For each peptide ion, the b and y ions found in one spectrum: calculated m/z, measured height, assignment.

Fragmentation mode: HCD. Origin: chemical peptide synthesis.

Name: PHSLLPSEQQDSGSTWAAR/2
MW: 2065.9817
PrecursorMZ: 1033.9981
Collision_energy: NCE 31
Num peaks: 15
175.12 10 y1
235.12 100 b2
246.16 3 y2
322.15 17 b3
435.24 41 b4
548.32 70 b5
748.37 3 y7
760.34 2 y14²⁺
835.41 24 y8
950.43 4 y9
985.47 4 y18²⁺
1078.49 3 y10
1206.55 10 y11
1519.68 69 y14
1632.76 4 y15

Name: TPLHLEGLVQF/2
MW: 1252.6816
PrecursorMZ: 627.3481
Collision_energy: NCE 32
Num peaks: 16
166.09 32 y1
199.11 1 b2
294.14 20 y2
312.19 1 b3
374.70 4 b7²⁺
393.21 2 y3
431.25 9 b8²⁺
449.25 12 b4
480.78 3 b9²⁺
544.81 1 b10²⁺
562.33 14 b5
691.38 16 b6
748.40 36 b7
861.48 100 b8
960.55 49 b9
1088.61 8 b10

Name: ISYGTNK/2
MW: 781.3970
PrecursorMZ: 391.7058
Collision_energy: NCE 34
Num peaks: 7
147.11 45 y1
201.12 30 b2
261.16 68 y2
362.20 29 y3
419.22 61 y4
582.29 51 y5
669.32 100 y6

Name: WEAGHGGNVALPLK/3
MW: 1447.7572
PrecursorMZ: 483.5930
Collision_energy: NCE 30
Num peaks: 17
147.11 55 y1
260.20 18 y2
316.13 15 b2
357.25 100 y3
405.17 6 b8²⁺
454.70 5 b9²⁺
470.33 22 y4
490.22 6 b10²⁺
503.30 32 y10²⁺
531.81 16 y11²⁺
541.37 32 y5
567.32 86 y12²⁺
631.85 87 y13²⁺
640.44 5 y6
811.50 6 y8
868.53 23 y9
979.44 5 b10

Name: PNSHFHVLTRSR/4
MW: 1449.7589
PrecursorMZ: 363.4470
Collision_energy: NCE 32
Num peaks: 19
175.12 40 y1
212.10 9 b2
262.15 5 y2
290.18 27 y7³⁺
299.14 5 b3
316.70 12 y5²⁺
339.20 13 y8³⁺
366.23 62 y6²⁺
384.88 47 y9³⁺
413.90 24 y10³⁺
434.76 100 y7²⁺
436.19 9 b4
451.91 18 y11³⁺
508.29 100 y8²⁺
519.30 7 y4
576.82 19 y9²⁺
620.34 10 y10²⁺
632.38 10 y5
731.45 10 y6

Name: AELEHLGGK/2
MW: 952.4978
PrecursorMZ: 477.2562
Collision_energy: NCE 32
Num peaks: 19
147.11 13 y1
201.09 77 b2
204.13 16 y2
256.15 7 y5²⁺
261.16 33 y3
314.17 8 b3
320.67 3 y6²⁺
374.24 37 y4
377.22 36 y7²⁺
441.74 13 y8²⁺
443.21 2 b4
511.30 53 y5
580.27 9 b5
640.34 55 y6
693.36 6 b6
750.38 3 b7
753.43 100 y7
807.40 2 b8
882.47 11 y8

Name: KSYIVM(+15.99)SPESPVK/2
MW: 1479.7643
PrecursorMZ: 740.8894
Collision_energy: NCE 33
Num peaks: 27
147.11 61 y1
216.13 31 b2
246.18 12 y2
343.23 99 y3
379.20 27 b3
430.27 87 y4
492.28 44 b4
495.25 8 y9²⁺
526.26 4 b9²⁺
559.31 5 y5
569.78 6 b10²⁺
591.35 38 b5
618.30 3 b11²⁺
633.33 4 y11²⁺
656.36 91 y6
676.84 1 y12²⁺
738.39 16 b6
743.39 91 y7
825.42 23 b7
890.43 78 y8
989.50 100 y9
1051.51 16 b9
1102.58 41 y10
1138.54 34 b10
1265.64 34 y11
1334.67 15 b12
1352.68 48 y12

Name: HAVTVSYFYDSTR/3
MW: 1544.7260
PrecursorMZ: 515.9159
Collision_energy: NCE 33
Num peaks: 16
175.12 13 y1
209.10 19 b2
308.17 12 b3
321.15 4 y5²⁺
363.20 43 y3
394.68 3 y6²⁺
409.22 14 b4
478.23 64 y4
508.29 13 b5
595.32 27 b6
641.29 100 y5
758.38 15 b7
788.36 46 y6
905.45 5 b8
951.42 8 y7
1038.45 4 y8

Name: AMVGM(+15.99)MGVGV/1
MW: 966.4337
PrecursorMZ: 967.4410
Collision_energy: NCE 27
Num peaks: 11
274.18 4 y3
359.17 5 b4
462.24 18 y5
506.21 33 b5
609.27 11 y6
637.25 37 b6
666.29 29 y7
694.27 67 b7
765.36 78 y8
793.34 100 b8
850.36 20 b9

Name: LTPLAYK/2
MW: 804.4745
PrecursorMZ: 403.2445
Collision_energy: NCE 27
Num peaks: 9
147.11 5 y1
215.14 30 b2
296.18 70 y5²⁺
310.18 12 y2
346.70 2 y6²⁺
381.21 20 y3
494.30 14 y4
591.35 100 y5
692.40 7 y6

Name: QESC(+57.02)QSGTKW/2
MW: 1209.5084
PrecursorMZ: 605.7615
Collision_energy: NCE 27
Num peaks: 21
205.10 69 y1
258.11 41 b2
333.19 55 y2
345.14 21 b3
433.69 14 y7²⁺
434.24 12 y3
477.21 22 y8²⁺
491.26 44 y4
503.72 16 b9²⁺
505.17 12 b4
541.73 1 y9²⁺
578.29 83 y5
633.23 3 b5
706.35 34 y6
720.26 3 b6
777.28 3 b7
866.38 27 y7
878.33 10 b8
953.41 100 y8
1006.43 10 b9
1082.46 14 y9

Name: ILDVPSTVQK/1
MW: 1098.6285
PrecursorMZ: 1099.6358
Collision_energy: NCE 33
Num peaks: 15
227.18 7 b2
275.17 12 y2
342.20 38 b3
374.24 10 y3
441.27 8 b4
475.29 10 y4
538.32 1 b5
562.32 3 y5
659.37 100 y6
726.40 10 b7
758.44 22 y7
825.47 4 b8
873.47 7 y8
953.53 3 b9
986.55 3 y9

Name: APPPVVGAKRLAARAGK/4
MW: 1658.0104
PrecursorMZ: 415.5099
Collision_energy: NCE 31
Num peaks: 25
147.11 1 y1
169.10 11 b2
204.13 1 y2
266.15 1 b3
275.17 1 y3
347.89 1 y10³⁺
363.20 1 b4
366.90 1 y11³⁺
399.92 2 y12³⁺
421.77 1 y8²⁺
432.95 1 y13³⁺
462.27 1 b5
465.30 40 y14³⁺
487.30 2 b10²⁺
497.65 100 y15³⁺
502.31 1 y5
521.34 1 y10²⁺
530.00 5 y16³⁺
549.85 17 y11²⁺
573.35 1 y6
599.38 29 y12²⁺
648.91 16 y13²⁺
686.43 1 y7
697.44 47 y14²⁺
745.97 2 y15²⁺